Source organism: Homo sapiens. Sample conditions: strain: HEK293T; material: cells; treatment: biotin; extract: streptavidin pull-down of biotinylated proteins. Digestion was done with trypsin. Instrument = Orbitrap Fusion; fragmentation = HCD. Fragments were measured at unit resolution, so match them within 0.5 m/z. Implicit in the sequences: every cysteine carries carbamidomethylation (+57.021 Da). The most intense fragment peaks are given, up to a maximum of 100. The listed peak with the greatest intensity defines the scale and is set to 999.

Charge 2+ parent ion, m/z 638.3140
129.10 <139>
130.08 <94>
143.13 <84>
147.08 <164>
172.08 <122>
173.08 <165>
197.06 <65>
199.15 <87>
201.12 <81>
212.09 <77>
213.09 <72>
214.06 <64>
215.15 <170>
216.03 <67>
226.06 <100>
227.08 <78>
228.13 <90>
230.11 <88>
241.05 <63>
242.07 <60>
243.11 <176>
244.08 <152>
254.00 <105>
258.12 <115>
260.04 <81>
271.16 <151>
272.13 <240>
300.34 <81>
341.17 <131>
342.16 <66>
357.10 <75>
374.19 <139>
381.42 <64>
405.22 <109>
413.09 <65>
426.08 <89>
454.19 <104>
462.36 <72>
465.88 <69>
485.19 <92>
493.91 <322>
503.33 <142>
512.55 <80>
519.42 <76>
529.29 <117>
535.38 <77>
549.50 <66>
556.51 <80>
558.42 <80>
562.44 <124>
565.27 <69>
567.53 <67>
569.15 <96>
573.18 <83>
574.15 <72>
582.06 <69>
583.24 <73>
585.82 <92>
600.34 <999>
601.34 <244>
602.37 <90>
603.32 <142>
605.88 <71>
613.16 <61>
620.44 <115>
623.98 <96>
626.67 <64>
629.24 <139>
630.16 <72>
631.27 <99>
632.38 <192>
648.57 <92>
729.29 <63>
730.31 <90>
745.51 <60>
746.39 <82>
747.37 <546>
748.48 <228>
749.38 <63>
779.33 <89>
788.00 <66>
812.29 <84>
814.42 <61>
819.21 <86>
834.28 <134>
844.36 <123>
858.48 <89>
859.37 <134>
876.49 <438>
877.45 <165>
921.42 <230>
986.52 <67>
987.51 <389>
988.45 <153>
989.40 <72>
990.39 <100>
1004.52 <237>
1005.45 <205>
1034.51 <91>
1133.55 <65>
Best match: N[Deamidated]GVQEFPENIK (firm)
Theoretical neutral mass: 1274.6143 Da | Matched intensity: 41% | Bond coverage: 7 of 10 | Order not shown by the fragments: N1-G2, E8-I10
Annotation:
147.08	y1
503.33	y4
600.34	y5
747.37	y6
876.49	y7
1004.52	y8
173.08	b2
272.13	b3
529.29	b5
129.10	y1-H2O
583.24	y5-NH3
858.48	y7-H2O
986.52	y8-H2O
987.51	y8-NH3
493.91	y8-H2O²⁺
374.19	y3 or y6²⁺
629.24	parent-H2O²⁺
601.34	y5 13C
748.48	y6 13C
877.45	y7 13C
988.45	y8-NH3 13C